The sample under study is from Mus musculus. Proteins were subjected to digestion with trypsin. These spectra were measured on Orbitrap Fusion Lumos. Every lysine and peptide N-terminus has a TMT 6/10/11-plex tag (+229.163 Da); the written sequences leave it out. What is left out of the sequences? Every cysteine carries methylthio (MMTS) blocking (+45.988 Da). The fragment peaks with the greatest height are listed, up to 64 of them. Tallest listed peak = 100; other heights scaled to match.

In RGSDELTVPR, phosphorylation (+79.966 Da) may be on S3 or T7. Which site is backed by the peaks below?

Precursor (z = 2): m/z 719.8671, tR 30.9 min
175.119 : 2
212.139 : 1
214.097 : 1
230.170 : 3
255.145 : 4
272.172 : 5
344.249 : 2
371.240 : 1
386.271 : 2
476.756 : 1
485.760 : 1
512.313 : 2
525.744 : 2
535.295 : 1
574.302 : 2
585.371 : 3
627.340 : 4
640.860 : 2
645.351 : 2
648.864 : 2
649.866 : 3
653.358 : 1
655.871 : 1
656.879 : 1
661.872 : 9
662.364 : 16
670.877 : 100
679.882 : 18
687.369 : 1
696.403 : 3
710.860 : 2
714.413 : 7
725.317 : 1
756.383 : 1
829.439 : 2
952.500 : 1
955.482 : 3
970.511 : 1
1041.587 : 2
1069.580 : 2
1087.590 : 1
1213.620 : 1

Site: S3. Peptide: RGS[+79.9663]DELTVPR. S3 fits y5 at 585.371, y6 at 714.413 and y7 at 829.439; the alternative, T7, fails to.

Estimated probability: 99%
What each peak is: parent-H3PO4(2+) at 670.88, y6 at 714.41, y2 at 272.17, y2-NH3 at 255.15, b4-H3PO4 at 627.34, cleaved tag at 230.17, y5 at 585.37, y6-H2O at 696.40, y9-H3PO4 at 955.48, y7 at 829.44, b7-H2O(2+) at 525.74, parent-H2O(2+) at 710.86, b3-H3PO4 at 512.31, y1 at 175.12, b1 at 386.27, b8-H3PO4 at 1069.58, b4 at 725.32, b8-H3PO4(2+) at 535.30, b7-H3PO4 at 970.51, y3 at 371.24, b7-H3PO4(2+) at 485.76, b5-H3PO4 at 756.38